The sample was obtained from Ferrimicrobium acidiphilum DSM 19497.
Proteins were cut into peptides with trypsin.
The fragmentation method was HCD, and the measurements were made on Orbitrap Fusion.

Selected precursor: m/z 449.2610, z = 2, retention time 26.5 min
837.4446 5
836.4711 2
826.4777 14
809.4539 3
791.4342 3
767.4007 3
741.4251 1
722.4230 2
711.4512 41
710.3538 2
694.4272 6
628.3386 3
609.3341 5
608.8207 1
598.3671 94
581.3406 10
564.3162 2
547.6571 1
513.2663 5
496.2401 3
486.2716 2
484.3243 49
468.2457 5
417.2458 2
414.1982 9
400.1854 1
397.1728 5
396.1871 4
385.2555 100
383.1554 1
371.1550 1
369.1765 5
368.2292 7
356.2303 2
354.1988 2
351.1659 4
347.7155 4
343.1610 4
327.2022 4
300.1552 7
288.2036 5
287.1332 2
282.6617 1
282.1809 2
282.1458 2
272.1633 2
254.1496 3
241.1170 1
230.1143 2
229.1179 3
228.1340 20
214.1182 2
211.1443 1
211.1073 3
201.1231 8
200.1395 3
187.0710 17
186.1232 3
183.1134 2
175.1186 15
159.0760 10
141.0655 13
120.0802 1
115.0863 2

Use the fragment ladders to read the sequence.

Precursor neutral mass is 896.507 Da (m/z 449.2610, charge state 2+).

y ladder, read from the C-terminal end, beginning with water plus a proton (19.018):
y1 175.1186: +156.1008 = R
y2 288.2036: +113.0850 = L/I
y3 385.2555: +97.0519 = P
y4 484.3243: +99.0688 = V
y5 598.3671: +114.0428 = N
y6 711.4512: +113.0841 = L/I
y7 826.4777: +115.0265 = D
Mass difference, last y ion to MH+: 71.04 = A

b ions read from the N-terminal end; the starting point is a proton (1.007):
b? 187.0710: +186.0637 = a gap that may be W, or A + D, or E + G (this step gives no order)
b? 300.1552: +113.0842 = L/I
b? 414.1982: +114.0430 = N
b? 513.2663: +99.0681 = V
(MH+ - H2O) less the final b ion: 366.24 = a gap, left open

So the match is ADLNVPLR, and its mass works out to 896.508 Da. The steps do not tell L from I, so the letters chosen there are not shown by the ladders.

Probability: 0.99
Marked peaks:
a2	159.0760
y1	175.1186
int NV-CO	186.1232
b2	187.0710
int LN-CO	200.1395
int DL-CO	201.1231
int PL	211.1443
int NV	214.1182
int LN	228.1340
int DL	229.1179
a3	272.1633
b3-H2O	282.1458
y2	288.2036
b3	300.1552
int LNV	327.2022
int DLN	343.1610
y6-NH3^2+	347.7155
y6^2+	356.2303
y3-NH3	368.2292
y3	385.2555
b4-H2O	396.1871
b4-NH3	397.1728
b4	414.1982
y4	484.3243
b5-NH3	496.2401
b5	513.2663
y5-NH3	581.3406
y5	598.3671
y6-NH3	694.4272
y6	711.4512
y7-NH3	809.4539
y7	826.4777